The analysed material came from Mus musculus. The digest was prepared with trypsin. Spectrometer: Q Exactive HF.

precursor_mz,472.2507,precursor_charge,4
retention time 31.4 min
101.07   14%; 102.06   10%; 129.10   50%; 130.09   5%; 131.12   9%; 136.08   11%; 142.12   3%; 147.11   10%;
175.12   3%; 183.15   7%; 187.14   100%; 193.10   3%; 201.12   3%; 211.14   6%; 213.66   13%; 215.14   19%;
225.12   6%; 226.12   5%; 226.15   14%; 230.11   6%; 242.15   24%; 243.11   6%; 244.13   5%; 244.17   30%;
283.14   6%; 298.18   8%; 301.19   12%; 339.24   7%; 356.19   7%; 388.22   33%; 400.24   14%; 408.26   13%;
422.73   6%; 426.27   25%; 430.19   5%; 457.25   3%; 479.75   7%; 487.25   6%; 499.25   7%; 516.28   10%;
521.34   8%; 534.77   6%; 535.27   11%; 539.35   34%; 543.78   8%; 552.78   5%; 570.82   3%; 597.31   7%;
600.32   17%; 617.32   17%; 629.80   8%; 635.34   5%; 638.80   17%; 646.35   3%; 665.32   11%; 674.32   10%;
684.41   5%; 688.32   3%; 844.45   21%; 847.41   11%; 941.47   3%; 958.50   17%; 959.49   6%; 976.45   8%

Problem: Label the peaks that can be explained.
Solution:
101.07 immonium Q
102.06 immonium E
129.10 y1-H2O
130.09 y1-NH3
147.11 y1
183.15 int(PL-CO)
201.12 int(LS)
211.14 int(PL)
226.15 b2
230.11 int(TQ)
242.15 int(LAG)
244.13 int(DK)
244.17 y2
298.18 int(PLS)
301.19 y3
339.24 b3
388.22 y4
408.26 b4-H2O
426.27 b4
430.19 int(GDKE)
499.25 y5-NH3
516.28 y5
521.34 b5-H2O
539.35 b5
543.78 y10-H2O++
552.78 y10++
570.82 b11++
617.32 y6
629.80 y12-H2O++
635.34 b12++
638.80 y12++
665.32 y13-H2O++
674.32 y13++
847.41 y8
976.45 y9

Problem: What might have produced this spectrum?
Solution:
1. KPLSLAGDKETETQSGPK 99%

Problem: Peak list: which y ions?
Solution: y1, y2, y3, y4, y5, y6, y8, y9, y10, y12 and y13.